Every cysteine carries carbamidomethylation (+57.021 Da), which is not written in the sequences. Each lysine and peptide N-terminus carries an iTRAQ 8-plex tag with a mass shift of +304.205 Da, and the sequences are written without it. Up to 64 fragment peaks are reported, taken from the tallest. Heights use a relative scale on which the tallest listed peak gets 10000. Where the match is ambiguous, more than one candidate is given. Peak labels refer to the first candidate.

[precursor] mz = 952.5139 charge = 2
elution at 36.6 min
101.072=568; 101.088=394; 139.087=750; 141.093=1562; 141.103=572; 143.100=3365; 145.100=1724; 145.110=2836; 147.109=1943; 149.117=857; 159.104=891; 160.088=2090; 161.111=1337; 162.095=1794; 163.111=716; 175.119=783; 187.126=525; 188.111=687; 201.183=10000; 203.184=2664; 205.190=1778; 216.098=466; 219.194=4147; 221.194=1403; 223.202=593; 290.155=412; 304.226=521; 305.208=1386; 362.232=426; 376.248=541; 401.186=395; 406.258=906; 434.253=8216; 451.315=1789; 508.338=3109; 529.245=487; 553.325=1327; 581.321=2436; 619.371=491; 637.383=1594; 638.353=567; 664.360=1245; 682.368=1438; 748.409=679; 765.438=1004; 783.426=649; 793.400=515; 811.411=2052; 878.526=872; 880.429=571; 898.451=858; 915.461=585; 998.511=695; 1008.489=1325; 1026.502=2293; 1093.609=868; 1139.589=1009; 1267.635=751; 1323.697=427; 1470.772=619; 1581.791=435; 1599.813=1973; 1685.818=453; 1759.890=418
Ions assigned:
* 434.253 = b1
* 508.338 = y2
* 581.321 = b2
* 1026.502 = b6
* 811.411 = b4
* 451.315 = y1
* 637.383 = y3
* 682.368 = b3
* 553.325 = a2
* 1008.489 = b6-H2O
* 664.360 = b3-H2O
* 1139.589 = b7
* 765.438 = y4
* 406.258 = a1
* 878.526 = y5
* 1093.609 = y7
* 898.451 = b5
* 1267.635 = b8
* 998.511 = a6
* 748.409 = y4-NH3
* 1470.772 = y10
* 880.429 = b5-H2O
* 101.072 = immonium Q
* 793.400 = b4-H2O
* 619.371 = y3-H2O
* 216.098 = internal SQ
* 1323.697 = y9
Proposed peptide: EFTESQLQEGK
Confidence in the match: confident, 99%
Other possibilities: none
Formula: C69[13C]14H134N20[15N]2O28
Error: -0.8 ppm
Bond coverage: 10 of 10
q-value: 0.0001
Source protein: Transgelin (TAGLN, Q01995)
Protein's organism: Homo sapiens
Measured neutral mass: 1903.013 Da

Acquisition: The sample is from Homo sapiens. The sample: material: uterosacral ligament connective tissue. Protein digestion was performed with trypsin. The peptides were measured on Q Exactive.